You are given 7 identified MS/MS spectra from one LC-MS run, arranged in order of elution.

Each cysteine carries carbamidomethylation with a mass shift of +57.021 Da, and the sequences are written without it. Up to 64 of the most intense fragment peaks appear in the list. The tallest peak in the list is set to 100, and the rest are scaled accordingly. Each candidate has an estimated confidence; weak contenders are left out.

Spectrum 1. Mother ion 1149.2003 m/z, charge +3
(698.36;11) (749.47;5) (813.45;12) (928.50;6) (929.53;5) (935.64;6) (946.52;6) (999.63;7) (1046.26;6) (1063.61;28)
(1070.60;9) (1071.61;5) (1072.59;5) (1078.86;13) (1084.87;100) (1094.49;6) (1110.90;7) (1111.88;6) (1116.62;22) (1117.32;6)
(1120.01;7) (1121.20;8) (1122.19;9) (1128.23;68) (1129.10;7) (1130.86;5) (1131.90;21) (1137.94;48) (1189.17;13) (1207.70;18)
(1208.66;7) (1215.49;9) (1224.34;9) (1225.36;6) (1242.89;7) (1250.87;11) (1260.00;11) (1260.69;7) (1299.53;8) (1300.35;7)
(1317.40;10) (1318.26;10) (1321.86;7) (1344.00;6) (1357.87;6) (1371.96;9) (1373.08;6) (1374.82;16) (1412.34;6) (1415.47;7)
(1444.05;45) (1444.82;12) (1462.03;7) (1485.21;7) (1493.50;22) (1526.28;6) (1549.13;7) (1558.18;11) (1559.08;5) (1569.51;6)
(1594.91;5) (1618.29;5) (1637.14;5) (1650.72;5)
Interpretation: GHHEVGSGGQAEINYQFNSLLHAADDM[+15.9949]QLYK
Certainty: 99%
Monoisotopic mass: 3444.5793 Da | Measured neutral mass: 3444.579 Da
Explained peaks:
(698.36;11)(y5) (749.47;5)(unknown) (813.45;12)(y6) (928.50;6)(unknown) (929.53;5)(unknown) (935.64;6)(unknown) (946.52;6)(b10) (999.63;7)(unknown) (1046.26;6)(unknown) (1063.61;28)(b20 2+)
(1070.60;9)(y9) (1071.61;5)(y9 isotope) (1072.59;5)(unknown) (1078.86;13)(unknown) (1084.87;100)(y29 3+) (1094.49;6)(unknown) (1110.90;7)(unknown) (1111.88;6)(unknown) (1116.62;22)(unknown) (1117.32;6)(unknown)
(1120.01;7)(unknown) (1121.20;8)(unknown) (1122.19;9)(unknown) (1128.23;68)(unknown) (1129.10;7)(unknown) (1130.86;5)(unknown) (1131.90;21)(unknown) (1137.94;48)(unknown) (1189.17;13)(unknown) (1207.70;18)(y10)
(1208.66;7)(y10 isotope) (1215.49;9)(y20 2+ or b23-H2O 2+) (1224.34;9)(b23 2+) (1225.36;6)(unknown) (1242.89;7)(unknown) (1250.87;11)(y21 2+ or b24-H2O 2+) (1260.00;11)(b24 2+) (1260.69;7)(unknown) (1299.53;8)(unknown) (1300.35;7)(unknown)
(1317.40;10)(b25 2+) (1318.26;10)(unknown) (1321.86;7)(unknown) (1344.00;6)(unknown) (1357.87;6)(unknown) (1371.96;9)(y24 2+) (1373.08;6)(unknown) (1374.82;16)(b26 2+) (1412.34;6)(unknown) (1415.47;7)(y25 2+)
(1444.05;45)(y26 2+) (1444.82;12)(unknown) (1462.03;7)(unknown) (1485.21;7)(unknown) (1493.50;22)(y27 2+) (1526.28;6)(unknown) (1549.13;7)(unknown) (1558.18;11)(y28 2+) (1559.08;5)(unknown) (1569.51;6)(unknown)
(1594.91;5)(unknown) (1618.29;5)(unknown) (1637.14;5)(unknown) (1650.72;5)(unknown)

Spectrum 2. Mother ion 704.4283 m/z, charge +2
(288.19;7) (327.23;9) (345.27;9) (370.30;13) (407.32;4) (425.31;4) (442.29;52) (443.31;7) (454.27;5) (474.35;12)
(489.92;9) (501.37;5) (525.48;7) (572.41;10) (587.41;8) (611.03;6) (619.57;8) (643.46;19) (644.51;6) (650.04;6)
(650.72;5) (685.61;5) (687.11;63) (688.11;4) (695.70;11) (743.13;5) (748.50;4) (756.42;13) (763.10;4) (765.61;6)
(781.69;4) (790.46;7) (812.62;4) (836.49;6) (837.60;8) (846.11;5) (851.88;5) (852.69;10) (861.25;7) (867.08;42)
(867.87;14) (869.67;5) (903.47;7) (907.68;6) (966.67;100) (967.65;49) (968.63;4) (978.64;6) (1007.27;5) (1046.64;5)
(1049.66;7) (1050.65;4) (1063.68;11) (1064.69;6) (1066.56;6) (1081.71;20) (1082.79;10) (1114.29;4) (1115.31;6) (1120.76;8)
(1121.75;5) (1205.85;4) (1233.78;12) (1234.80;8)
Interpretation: GLRDPLLAAAAALR
Certainty: 99%
Monoisotopic mass: 1406.8358 Da | Measured neutral mass: 1406.842 Da
Explained peaks:
(288.19;7)(y2) (327.23;9)(b3) (345.27;9)(unknown) (370.30;13)(unknown) (407.32;4)(unknown) (425.31;4)(b4-NH3) (442.29;52)(b4) (443.31;7)(b4 isotope) (454.27;5)(unknown) (474.35;12)(unknown)
(489.92;9)(b10 2+) (501.37;5)(y5) (525.48;7)(unknown) (572.41;10)(y6) (587.41;8)(unknown) (611.03;6)(unknown) (619.57;8)(y12 2+) (643.46;19)(y7) (644.51;6)(y7 isotope) (650.04;6)(unknown)
(650.72;5)(unknown) (685.61;5)(unknown) (687.11;63)(unknown) (688.11;4)(unknown) (695.70;11)(precursor-H2O 2+) (743.13;5)(unknown) (748.50;4)(b7-NH3) (756.42;13)(y8) (763.10;4)(unknown) (765.61;6)(b7)
(781.69;4)(unknown) (790.46;7)(unknown) (812.62;4)(unknown) (836.49;6)(b8) (837.60;8)(unknown) (846.11;5)(unknown) (851.88;5)(unknown) (852.69;10)(unknown) (861.25;7)(unknown) (867.08;42)(unknown)
(867.87;14)(unknown) (869.67;5)(y9) (903.47;7)(unknown) (907.68;6)(b9) (966.67;100)(y10) (967.65;49)(y10 isotope) (968.63;4)(unknown) (978.64;6)(b10) (1007.27;5)(unknown) (1046.64;5)(unknown)
(1049.66;7)(b11) (1050.65;4)(b11 isotope) (1063.68;11)(y11-H2O) (1064.69;6)(unknown) (1066.56;6)(unknown) (1081.71;20)(y11) (1082.79;10)(y11 isotope) (1114.29;4)(unknown) (1115.31;6)(unknown) (1120.76;8)(b12)
(1121.75;5)(b12 isotope) (1205.85;4)(unknown) (1233.78;12)(b13) (1234.80;8)(b13 isotope)

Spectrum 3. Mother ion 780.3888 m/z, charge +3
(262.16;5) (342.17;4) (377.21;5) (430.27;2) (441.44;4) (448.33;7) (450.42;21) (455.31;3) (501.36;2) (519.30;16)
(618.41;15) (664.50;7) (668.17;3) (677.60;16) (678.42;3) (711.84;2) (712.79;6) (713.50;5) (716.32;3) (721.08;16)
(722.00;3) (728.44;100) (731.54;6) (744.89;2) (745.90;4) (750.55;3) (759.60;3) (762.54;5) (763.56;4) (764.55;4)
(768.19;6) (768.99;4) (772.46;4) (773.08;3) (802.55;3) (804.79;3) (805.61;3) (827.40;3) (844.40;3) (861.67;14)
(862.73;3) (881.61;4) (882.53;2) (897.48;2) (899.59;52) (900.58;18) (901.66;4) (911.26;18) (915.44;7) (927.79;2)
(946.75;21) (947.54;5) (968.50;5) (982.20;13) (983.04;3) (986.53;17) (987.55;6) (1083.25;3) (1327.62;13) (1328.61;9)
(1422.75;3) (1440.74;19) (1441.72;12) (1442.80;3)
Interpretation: EIGWEAGTAAPDEIPALVAADSR
Certainty: 99%
Monoisotopic mass: 2338.1441 Da | Measured neutral mass: 2338.145 Da
Explained peaks:
(262.16;5)(y2) (342.17;4)(unknown) (377.21;5)(y3) (430.27;2)(y4-H2O) (441.44;4)(unknown) (448.33;7)(y4) (450.42;21)(y9 2+) (455.31;3)(unknown) (501.36;2)(y5-H2O) (519.30;16)(y5)
(618.41;15)(y6) (664.50;7)(b13 2+) (668.17;3)(unknown) (677.60;16)(y13 2+) (678.42;3)(unknown) (711.84;2)(unknown) (712.79;6)(unknown) (713.50;5)(unknown) (716.32;3)(unknown) (721.08;16)(b14 2+)
(722.00;3)(unknown) (728.44;100)(unknown) (731.54;6)(y7) (744.89;2)(unknown) (745.90;4)(unknown) (750.55;3)(unknown) (759.60;3)(unknown) (762.54;5)(unknown) (763.56;4)(unknown) (764.55;4)(unknown)
(768.19;6)(unknown) (768.99;4)(unknown) (772.46;4)(unknown) (773.08;3)(unknown) (802.55;3)(y8) (804.79;3)(unknown) (805.61;3)(unknown) (827.40;3)(unknown) (844.40;3)(b8) (861.67;14)(b17 2+)
(862.73;3)(unknown) (881.61;4)(y9-H2O) (882.53;2)(unknown) (897.48;2)(b9-H2O) (899.59;52)(y9) (900.58;18)(y9 isotope) (901.66;4)(unknown) (911.26;18)(b18 2+) (915.44;7)(b9) (927.79;2)(unknown)
(946.75;21)(b19 2+) (947.54;5)(unknown) (968.50;5)(b10-H2O) (982.20;13)(b20 2+) (983.04;3)(unknown) (986.53;17)(b10) (987.55;6)(b10 isotope) (1083.25;3)(b22 2+) (1327.62;13)(b13) (1328.61;9)(b13 isotope)
(1422.75;3)(b14-H2O) (1440.74;19)(b14) (1441.72;12)(b14 isotope) (1442.80;3)(unknown)

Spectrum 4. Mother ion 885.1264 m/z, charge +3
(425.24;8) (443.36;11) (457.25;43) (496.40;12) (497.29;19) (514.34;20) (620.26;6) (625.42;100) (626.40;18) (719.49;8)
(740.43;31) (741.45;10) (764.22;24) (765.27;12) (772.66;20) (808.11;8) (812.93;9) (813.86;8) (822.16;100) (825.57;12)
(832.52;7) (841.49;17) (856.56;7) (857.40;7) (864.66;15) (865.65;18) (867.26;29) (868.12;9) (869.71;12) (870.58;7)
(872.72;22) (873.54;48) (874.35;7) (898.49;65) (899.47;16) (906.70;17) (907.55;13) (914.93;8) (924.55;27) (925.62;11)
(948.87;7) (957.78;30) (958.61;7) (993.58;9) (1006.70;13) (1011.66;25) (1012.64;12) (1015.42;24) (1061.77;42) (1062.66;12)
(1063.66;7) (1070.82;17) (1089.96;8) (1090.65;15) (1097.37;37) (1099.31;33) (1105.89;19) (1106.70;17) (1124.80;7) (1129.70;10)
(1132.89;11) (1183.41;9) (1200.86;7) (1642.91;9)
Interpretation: VGNTAAPDVVSLYQQVIGTDPAPANR
Certainty: 99%
Monoisotopic mass: 2652.3507 Da | Measured neutral mass: 2652.357 Da
Explained peaks:
(425.24;8)(b5-H2O) (443.36;11)(b5) (457.25;43)(y4) (496.40;12)(b6-H2O) (497.29;19)(b6-NH3) (514.34;20)(b6) (620.26;6)(unknown) (625.42;100)(y6) (626.40;18)(y6 isotope) (719.49;8)(unknown)
(740.43;31)(y7) (741.45;10)(y7 isotope) (764.22;24)(unknown) (765.27;12)(unknown) (772.66;20)(b15 2+) (808.11;8)(unknown) (812.93;9)(b16-H2O 2+ or y15-H2O 2+) (813.86;8)(unknown) (822.16;100)(y15 2+ or b16 2+) (825.57;12)(b9)
(832.52;7)(unknown) (841.49;17)(y8) (856.56;7)(y16-H2O 2+) (857.40;7)(unknown) (864.66;15)(unknown) (865.65;18)(y16 2+) (867.26;29)(unknown) (868.12;9)(unknown) (869.71;12)(b17-H2O 2+) (870.58;7)(unknown)
(872.72;22)(unknown) (873.54;48)(unknown) (874.35;7)(unknown) (898.49;65)(y9) (899.47;16)(y9 isotope) (906.70;17)(unknown) (907.55;13)(unknown) (914.93;8)(y17 2+) (924.55;27)(b10) (925.62;11)(b10 isotope)
(948.87;7)(unknown) (957.78;30)(b19 2+) (958.61;7)(unknown) (993.58;9)(b11-H2O or y10-H2O) (1006.70;13)(unknown) (1011.66;25)(y10 or b11) (1012.64;12)(unknown) (1015.42;24)(b20 2+) (1061.77;42)(y20-H2O 2+) (1062.66;12)(unknown)
(1063.66;7)(unknown) (1070.82;17)(y20 2+) (1089.96;8)(unknown) (1090.65;15)(unknown) (1097.37;37)(y21-H2O 2+) (1099.31;33)(b22 2+) (1105.89;19)(unknown) (1106.70;17)(unknown) (1124.80;7)(b12) (1129.70;10)(unknown)
(1132.89;11)(y22-H2O 2+) (1183.41;9)(b24 2+ or y23-H2O 2+) (1200.86;7)(unknown) (1642.91;9)(y15 or b16)

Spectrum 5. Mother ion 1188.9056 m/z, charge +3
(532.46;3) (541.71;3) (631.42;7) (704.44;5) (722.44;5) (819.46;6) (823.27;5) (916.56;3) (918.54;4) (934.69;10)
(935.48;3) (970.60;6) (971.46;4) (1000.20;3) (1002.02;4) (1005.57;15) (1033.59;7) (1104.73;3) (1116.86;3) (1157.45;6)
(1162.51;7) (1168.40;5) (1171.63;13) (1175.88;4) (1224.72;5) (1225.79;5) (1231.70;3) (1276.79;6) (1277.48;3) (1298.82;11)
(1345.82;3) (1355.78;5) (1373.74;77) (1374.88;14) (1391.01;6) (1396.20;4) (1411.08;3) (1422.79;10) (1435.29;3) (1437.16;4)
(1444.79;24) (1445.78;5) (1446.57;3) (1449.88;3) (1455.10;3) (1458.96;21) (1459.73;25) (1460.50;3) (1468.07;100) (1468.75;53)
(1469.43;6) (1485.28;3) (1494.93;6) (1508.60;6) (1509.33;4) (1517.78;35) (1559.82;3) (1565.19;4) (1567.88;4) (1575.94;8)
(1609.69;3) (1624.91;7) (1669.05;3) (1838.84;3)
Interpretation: ALYAIVPGPGSVVGTAITDNCDYLM[+15.9949]FTGSSATGSR
Certainty: 90%
Monoisotopic mass: 3563.6912 Da | Measured neutral mass: 3563.695 Da
Explained peaks:
(532.46;3)(b5) (541.71;3)(unknown) (631.42;7)(b6) (704.44;5)(y8-H2O) (722.44;5)(y8) (819.46;6)(unknown) (823.27;5)(unknown) (916.56;3)(unknown) (918.54;4)(unknown) (934.69;10)(unknown)
(935.48;3)(unknown) (970.60;6)(y10) (971.46;4)(y10 isotope) (1000.20;3)(y18 2+) (1002.02;4)(unknown) (1005.57;15)(unknown) (1033.59;7)(unknown) (1104.73;3)(unknown) (1116.86;3)(unknown) (1157.45;6)(unknown)
(1162.51;7)(unknown) (1168.40;5)(unknown) (1171.63;13)(unknown) (1175.88;4)(unknown) (1224.72;5)(unknown) (1225.79;5)(unknown) (1231.70;3)(unknown) (1276.79;6)(unknown) (1277.48;3)(unknown) (1298.82;11)(unknown)
(1345.82;3)(unknown) (1355.78;5)(unknown) (1373.74;77)(unknown) (1374.88;14)(unknown) (1391.01;6)(unknown) (1396.20;4)(unknown) (1411.08;3)(unknown) (1422.79;10)(unknown) (1435.29;3)(unknown) (1437.16;4)(unknown)
(1444.79;24)(unknown) (1445.78;5)(unknown) (1446.57;3)(unknown) (1449.88;3)(unknown) (1455.10;3)(unknown) (1458.96;21)(y29-H2O 2+) (1459.73;25)(unknown) (1460.50;3)(unknown) (1468.07;100)(y29 2+) (1468.75;53)(unknown)
(1469.43;6)(unknown) (1485.28;3)(b29-H2O 2+) (1494.93;6)(unknown) (1508.60;6)(y14) (1509.33;4)(unknown) (1517.78;35)(unknown) (1559.82;3)(unknown) (1565.19;4)(unknown) (1567.88;4)(unknown) (1575.94;8)(unknown)
(1609.69;3)(unknown) (1624.91;7)(unknown) (1669.05;3)(unknown) (1838.84;3)(unknown)

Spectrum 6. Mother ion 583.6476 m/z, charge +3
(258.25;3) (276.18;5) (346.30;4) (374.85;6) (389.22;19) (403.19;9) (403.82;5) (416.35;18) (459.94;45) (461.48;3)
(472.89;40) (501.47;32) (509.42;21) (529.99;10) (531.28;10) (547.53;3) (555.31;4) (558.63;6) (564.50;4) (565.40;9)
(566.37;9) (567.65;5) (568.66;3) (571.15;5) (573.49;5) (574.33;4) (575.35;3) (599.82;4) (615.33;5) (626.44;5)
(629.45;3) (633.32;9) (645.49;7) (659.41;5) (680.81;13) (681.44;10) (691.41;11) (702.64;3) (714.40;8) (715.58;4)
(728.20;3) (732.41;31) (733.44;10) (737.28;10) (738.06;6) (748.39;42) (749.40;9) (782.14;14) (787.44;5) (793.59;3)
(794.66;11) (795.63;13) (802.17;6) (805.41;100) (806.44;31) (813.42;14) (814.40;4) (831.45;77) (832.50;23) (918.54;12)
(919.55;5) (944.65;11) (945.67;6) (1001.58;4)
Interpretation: VSFADLVVLGGCAAIEK
Certainty: 99%
Monoisotopic mass: 1747.9179 Da | Measured neutral mass: 1747.921 Da
Explained peaks:
(258.25;3)(y2-H2O) (276.18;5)(y2) (346.30;4)(y6 2+) (374.85;6)(y7 2+) (389.22;19)(y3) (403.19;9)(y8 2+) (403.82;5)(unknown) (416.35;18)(b8 2+) (459.94;45)(y9 2+) (461.48;3)(unknown)
(472.89;40)(b9 2+) (501.47;32)(b10 2+) (509.42;21)(y10 2+) (529.99;10)(b11 2+) (531.28;10)(y5) (547.53;3)(unknown) (555.31;4)(unknown) (558.63;6)(unknown) (564.50;4)(unknown) (565.40;9)(unknown)
(566.37;9)(unknown) (567.65;5)(unknown) (568.66;3)(unknown) (571.15;5)(unknown) (573.49;5)(unknown) (574.33;4)(unknown) (575.35;3)(unknown) (599.82;4)(unknown) (615.33;5)(unknown) (626.44;5)(unknown)
(629.45;3)(unknown) (633.32;9)(b6) (645.49;7)(b13 2+) (659.41;5)(unknown) (680.81;13)(b14 2+) (681.44;10)(unknown) (691.41;11)(y6) (702.64;3)(unknown) (714.40;8)(b7-H2O) (715.58;4)(b7-H2O isotope)
(728.20;3)(unknown) (732.41;31)(b7) (733.44;10)(b7 isotope) (737.28;10)(b15 2+) (738.06;6)(unknown) (748.39;42)(y7) (749.40;9)(y7 isotope) (782.14;14)(y15 2+) (787.44;5)(y8-H2O) (793.59;3)(unknown)
(794.66;11)(unknown) (795.63;13)(unknown) (802.17;6)(unknown) (805.41;100)(y8) (806.44;31)(y8 isotope) (813.42;14)(b8-H2O) (814.40;4)(b8-H2O isotope) (831.45;77)(b8) (832.50;23)(b8 isotope) (918.54;12)(y9)
(919.55;5)(y9 isotope) (944.65;11)(b9) (945.67;6)(b9 isotope) (1001.58;4)(b10)

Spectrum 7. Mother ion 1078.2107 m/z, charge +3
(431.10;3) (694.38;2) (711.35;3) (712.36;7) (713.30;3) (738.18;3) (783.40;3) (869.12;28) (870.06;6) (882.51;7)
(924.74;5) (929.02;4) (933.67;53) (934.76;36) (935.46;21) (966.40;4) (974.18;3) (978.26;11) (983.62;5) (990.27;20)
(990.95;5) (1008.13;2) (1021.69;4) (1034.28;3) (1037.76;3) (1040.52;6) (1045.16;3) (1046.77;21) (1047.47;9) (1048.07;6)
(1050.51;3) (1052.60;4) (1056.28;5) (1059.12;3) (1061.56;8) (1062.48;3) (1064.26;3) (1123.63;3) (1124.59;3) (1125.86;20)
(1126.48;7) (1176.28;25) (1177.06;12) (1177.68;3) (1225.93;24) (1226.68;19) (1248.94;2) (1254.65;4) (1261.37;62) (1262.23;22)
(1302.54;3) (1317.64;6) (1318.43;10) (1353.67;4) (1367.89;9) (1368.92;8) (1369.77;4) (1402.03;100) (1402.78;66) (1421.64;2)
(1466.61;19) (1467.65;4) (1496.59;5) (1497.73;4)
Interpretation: DSVEPAIAVTSALLEPTWWEGDRPPAAEPK
Certainty: 90%
Monoisotopic mass: 3231.6088 Da | Measured neutral mass: 3231.610 Da
Explained peaks:
(431.10;3)(b4) (694.38;2)(b7-H2O) (711.35;3)(unknown) (712.36;7)(b7) (713.30;3)(b7 isotope) (738.18;3)(unknown) (783.40;3)(b8) (869.12;28)(y15 2+) (870.06;6)(unknown) (882.51;7)(b9)
(924.74;5)(unknown) (929.02;4)(unknown) (933.67;53)(y16 2+) (934.76;36)(unknown) (935.46;21)(unknown) (966.40;4)(unknown) (974.18;3)(unknown) (978.26;11)(y27 3+) (983.62;5)(b10) (990.27;20)(y17 2+)
(990.95;5)(unknown) (1008.13;2)(unknown) (1021.69;4)(unknown) (1034.28;3)(unknown) (1037.76;3)(unknown) (1040.52;6)(unknown) (1045.16;3)(unknown) (1046.77;21)(y18 2+) (1047.47;9)(unknown) (1048.07;6)(unknown)
(1050.51;3)(unknown) (1052.60;4)(b11-H2O) (1056.28;5)(unknown) (1059.12;3)(unknown) (1061.56;8)(unknown) (1062.48;3)(unknown) (1064.26;3)(unknown) (1123.63;3)(b12-H2O) (1124.59;3)(unknown) (1125.86;20)(y20 2+)
(1126.48;7)(unknown) (1176.28;25)(y21 2+) (1177.06;12)(unknown) (1177.68;3)(unknown) (1225.93;24)(y22 2+) (1226.68;19)(unknown) (1248.94;2)(unknown) (1254.65;4)(b13) (1261.37;62)(y23 2+) (1262.23;22)(unknown)
(1302.54;3)(unknown) (1317.64;6)(y24 2+) (1318.43;10)(unknown) (1353.67;4)(unknown) (1367.89;9)(b14) (1368.92;8)(b14 isotope) (1369.77;4)(unknown) (1402.03;100)(y26 2+) (1402.78;66)(unknown) (1421.64;2)(unknown)
(1466.61;19)(y27 2+) (1467.65;4)(unknown) (1496.59;5)(unknown) (1497.73;4)(unknown)

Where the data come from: Taxonomy: Mycobacterium tuberculosis variant bovis BCG. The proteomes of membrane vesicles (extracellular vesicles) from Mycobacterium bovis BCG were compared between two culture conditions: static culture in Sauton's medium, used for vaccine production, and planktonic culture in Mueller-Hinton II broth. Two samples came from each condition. The sample: strain: BCG; material: membrane vesicles; extract: SDS-PAGE in-gel tryptic digest. Digestion was done with trypsin. MS instrument: LTQ Orbitrap Velos Pro. Fragments were measured at unit resolution, so match them within 0.5 m/z.